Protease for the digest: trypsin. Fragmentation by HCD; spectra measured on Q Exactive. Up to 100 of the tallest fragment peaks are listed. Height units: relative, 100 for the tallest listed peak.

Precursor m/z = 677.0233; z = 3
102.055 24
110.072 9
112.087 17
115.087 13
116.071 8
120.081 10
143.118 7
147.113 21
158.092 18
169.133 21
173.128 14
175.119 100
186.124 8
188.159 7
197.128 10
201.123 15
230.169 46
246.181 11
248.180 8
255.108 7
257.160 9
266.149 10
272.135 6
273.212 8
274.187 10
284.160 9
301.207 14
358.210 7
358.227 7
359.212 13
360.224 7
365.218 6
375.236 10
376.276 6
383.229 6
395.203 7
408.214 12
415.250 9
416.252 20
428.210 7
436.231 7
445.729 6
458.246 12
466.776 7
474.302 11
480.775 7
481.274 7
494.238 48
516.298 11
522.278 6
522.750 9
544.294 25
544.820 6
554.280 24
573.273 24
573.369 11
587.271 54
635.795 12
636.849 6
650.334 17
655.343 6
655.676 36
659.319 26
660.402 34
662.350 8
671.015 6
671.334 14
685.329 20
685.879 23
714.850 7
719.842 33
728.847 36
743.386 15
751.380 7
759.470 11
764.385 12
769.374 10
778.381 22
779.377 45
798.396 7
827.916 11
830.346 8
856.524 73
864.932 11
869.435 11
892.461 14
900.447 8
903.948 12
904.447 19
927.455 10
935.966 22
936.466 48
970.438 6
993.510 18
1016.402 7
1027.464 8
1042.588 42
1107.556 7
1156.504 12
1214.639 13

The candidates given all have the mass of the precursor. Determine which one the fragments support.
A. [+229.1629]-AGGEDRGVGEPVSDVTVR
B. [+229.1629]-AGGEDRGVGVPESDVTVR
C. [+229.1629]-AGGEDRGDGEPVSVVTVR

C
Matching b and y ions: 16 for A, 16 for B and 27 for C.

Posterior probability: 99%
Matched peaks: y_1 at 175.119, y_2 at 274.187, y_3 at 375.236, y_4 at 474.302, y_5 at 573.369, y_6 at 660.402, y_7 at 759.470, y_8 at 856.524, y_10 at 1042.588, y_12 at 1214.639, y_13^2 at 685.879, y_14^2 at 743.386, y_17^2 at 864.932, b_1 at 301.207, b_2 at 358.227, b_3 at 415.250, b_4 at 544.294, b_5 at 659.319, b_6^2 at 408.214, b_8^2 at 494.238, b_9^2 at 522.750, b_10^2 at 587.271, b_11^2 at 635.795, b_12^2 at 685.329, b_13^2 at 728.847, b_14^2 at 778.381, b_15^2 at 827.916, y_1-NH3 at 158.092, y_2-NH3 at 257.160, y_3-NH3 at 358.210, b_6-NH3 at 798.396, b_7-NH3^2 at 428.210, b_8-NH3 at 970.438, b_9-NH3 at 1027.464, b_10-NH3 at 1156.504, b_13-H2O^2 at 719.842, b_14-H2O^2 at 769.374, b_16-H2O^2 at 869.435, a_1 at 273.212, a_4 at 516.298, precursor-H2O^3 at 671.015, int. PV-CO at 169.133, int. VT-CO at 173.128, int. PV at 197.128, int. VT at 201.123, int. PVS-H2O at 266.149, int. DR at 272.135, int. PVS at 284.160, int. PVSV at 383.229, Imm-E at 102.055, Imm-R-NH3 at 112.087, tag ion at 230.169